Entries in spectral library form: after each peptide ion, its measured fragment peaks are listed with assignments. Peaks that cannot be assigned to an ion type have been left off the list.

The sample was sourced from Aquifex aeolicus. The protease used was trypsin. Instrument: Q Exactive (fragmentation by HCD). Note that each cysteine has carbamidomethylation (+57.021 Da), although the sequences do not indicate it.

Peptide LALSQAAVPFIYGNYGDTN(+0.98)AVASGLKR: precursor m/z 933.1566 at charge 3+
157.134 [0.129] a2
173.128 [0.028] internal LS-CO
175.119 [0.105] y1
185.128 [0.332] b2
201.124 [0.053] internal LS
216.098 [0.069] internal SQ
217.133 [0.066] internal PF-CO
242.150 [0.026] internal AAV
245.128 [0.214] internal PF
271.139 [0.028] internal QAA
272.160 [0.037] internal ALS
287.134 [0.072] internal SQA
298.212 [0.085] b3
303.214 [0.027] y2
311.171 [0.060] internal LSQ-H2O
329.182 [0.038] internal LSQ
358.171 [0.101] internal SQAA
358.213 [0.119] internal PFI
367.235 [0.030] b4-H2O
385.245 [0.060] b4
400.219 [0.054] internal ALSQ
473.319 [0.035] y4
495.292 [0.027] b5-H2O
513.304 [0.035] b5
521.276 [0.039] internal PFIY
560.353 [0.057] y5
567.316 [0.026] b6-NH3
578.297 [0.025] internal PFIYG
584.341 [0.038] b6
631.389 [0.110] y6
655.377 [0.046] b7
692.340 [0.039] internal PFIYGN
730.454 [0.069] y7
736.436 [0.025] b8-H2O
754.450 [0.049] b8
762.378 [0.043] y15(2+)
801.493 [0.273] y8
843.907 [0.106] y16(2+)
916.528 [0.092] y9
973.987 [0.031] y18(2+)
1013.509 [0.074] y19-H2O(2+)
1014.004 [0.156] y19-NH3(2+)
1017.570 [0.176] y10
1022.513 [1.000] y19(2+)
1072.047 [0.189] y20(2+)
1107.567 [0.144] y21(2+)
1132.593 [0.031] y11
1143.082 [0.112] y22(2+)
1189.619 [0.217] y12
1198.594 [0.036] y23-NH3(2+)
1207.110 [0.038] y23(2+)
1250.639 [0.065] y24(2+)
1352.684 [0.090] y13
1466.726 [0.059] y14
1523.750 [0.208] y15
1686.816 [0.219] y16
1799.886 [0.034] y17
2026.985 [0.025] y19-NH3
2044.026 [0.192] y19
Reliability: 0.99

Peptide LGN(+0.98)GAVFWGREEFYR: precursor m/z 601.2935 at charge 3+
159.091 [0.014] immonium W
171.113 [0.099] b2
173.055 [0.022] internal GN(+0.98)
175.119 [0.056] y1
230.077 [0.011] internal GN(+0.98)G
244.093 [0.038] internal N(+0.98)GA
286.139 [0.012] b3
301.115 [0.023] internal GN(+0.98)GA
315.165 [0.015] a4
343.161 [0.016] b4
478.732 [0.022] y7(2+)
485.254 [0.034] y3
571.773 [0.048] y8(2+)
645.306 [0.184] y9(2+)
694.840 [0.149] y10(2+)
730.356 [0.079] y11(2+)
743.334 [0.010] y5
750.359 [0.011] y12-NH3(2+)
758.870 [0.391] y12(2+)
807.371 [0.016] y13-H2O(2+)
807.874 [0.056] y13-NH3(2+)
816.383 [0.396] y13(2+)
835.891 [0.052] y14-H2O(2+)
836.385 [0.065] y14-NH3(2+)
844.893 [1.000] y14(2+)
939.432 [0.038] y7-NH3
1125.506 [0.039] y8-NH3
1272.574 [0.034] y9-NH3
Reliability: 0.99